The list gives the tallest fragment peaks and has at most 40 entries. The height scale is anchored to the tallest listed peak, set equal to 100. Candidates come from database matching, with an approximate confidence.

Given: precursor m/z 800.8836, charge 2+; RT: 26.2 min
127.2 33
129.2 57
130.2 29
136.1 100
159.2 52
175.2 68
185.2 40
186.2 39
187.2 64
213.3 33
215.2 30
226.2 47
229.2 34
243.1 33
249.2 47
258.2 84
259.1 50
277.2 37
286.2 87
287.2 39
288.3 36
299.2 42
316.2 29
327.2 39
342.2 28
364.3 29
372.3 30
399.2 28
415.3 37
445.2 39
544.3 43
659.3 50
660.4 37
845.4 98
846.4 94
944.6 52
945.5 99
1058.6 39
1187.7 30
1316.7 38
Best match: VWEEIVGEGSGPGER 99%
Modifications: none
Elemental formula: C69H105N19O25
Monoisotopic mass: 1599.7529 Da
Error: -0.2 ppm
Intensity explained: 30%
Backbone bonds with an ion: 7 of 14
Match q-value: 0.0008
Protein match: Nucleoporin SEH1 isoform X1 (413365, A0A7M7R6L2)
Protein's organism: Apis mellifera
Observed mass: 1599.753 Da
Residues whose order the peaks leave open: V1-W2, G7-E8, G9-E14
Fragment ions: 159.2 [Imm-W], 175.2 [y1], 258.2 [a2], 286.2 [b2], 415.3 [b3], 544.3 [b4], 659.3 [y7], 845.4 [y9], 944.6 [y10]

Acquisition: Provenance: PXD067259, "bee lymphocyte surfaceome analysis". Sample source (organism): Apis mellifera. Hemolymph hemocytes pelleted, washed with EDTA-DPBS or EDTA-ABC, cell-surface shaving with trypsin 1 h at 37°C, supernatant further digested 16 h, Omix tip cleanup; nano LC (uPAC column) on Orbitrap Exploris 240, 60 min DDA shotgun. Proteolysis: trypsin. The fragmentation method was HCD, and the measurements were made on Orbitrap Exploris 240. Fragment m/z values are accurate only to about 0.5.